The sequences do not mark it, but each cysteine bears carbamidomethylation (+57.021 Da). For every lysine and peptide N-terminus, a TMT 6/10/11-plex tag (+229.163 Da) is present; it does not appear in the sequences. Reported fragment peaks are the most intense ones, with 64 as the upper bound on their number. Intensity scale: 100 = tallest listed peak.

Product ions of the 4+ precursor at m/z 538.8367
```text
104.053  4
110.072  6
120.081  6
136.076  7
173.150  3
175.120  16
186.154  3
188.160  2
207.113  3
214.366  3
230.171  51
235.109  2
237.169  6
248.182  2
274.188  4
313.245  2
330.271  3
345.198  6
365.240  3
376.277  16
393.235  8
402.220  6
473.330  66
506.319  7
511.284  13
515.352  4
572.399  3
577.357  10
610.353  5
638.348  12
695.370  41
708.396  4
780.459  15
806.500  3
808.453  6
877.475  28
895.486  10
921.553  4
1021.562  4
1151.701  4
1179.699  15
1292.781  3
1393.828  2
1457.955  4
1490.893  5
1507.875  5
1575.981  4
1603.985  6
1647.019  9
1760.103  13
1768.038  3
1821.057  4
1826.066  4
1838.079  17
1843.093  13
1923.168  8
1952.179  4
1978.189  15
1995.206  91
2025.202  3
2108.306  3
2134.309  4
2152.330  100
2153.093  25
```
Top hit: YLAMNKLTNIKR
Chance of being right: 0.99
Modified residues: only the fixed ones | Mass error: +0.3 ppm | Share of listed intensity explained: 35% | Backbone bonds with an ion: 9 of 11 | Species: Homo sapiens | Observed mass: 2151.318 Da
Assignments: 104.05 (immonium M), 136.08 (immonium Y), 175.12 (y1), 230.17 (tag ion), 365.24 (a1), 393.24 (b1), 506.32 (b2), 515.35 (y2-NH3), 577.36 (b3), 708.40 (b4), 1151.70 (a6), 1179.70 (b6), 1292.78 (b7), 1393.83 (b8), 1507.88 (b9), 1575.98 (y9), 1647.02 (y10), 1760.10 (y11), 2152.33 (parent)

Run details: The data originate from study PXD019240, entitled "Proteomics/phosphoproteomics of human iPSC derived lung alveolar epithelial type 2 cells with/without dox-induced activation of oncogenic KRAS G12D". Species of origin: Homo sapiens. Experimental condition: strain: iPSC line with NKX2-1 GFP and SFTPC tdTomato reporters; material: iPSC-derived alveolar epithelial type 2 cells; genotype: doxycycline-inducible KRAS G12D in AAVS1; extract: whole proteome; tmt mix: doxycycline vs vehicle. Digestion protease: trypsin. Run on Q Exactive HF-X. Fragment peaks have been charge-reduced to 1+ wherever their charge could be determined.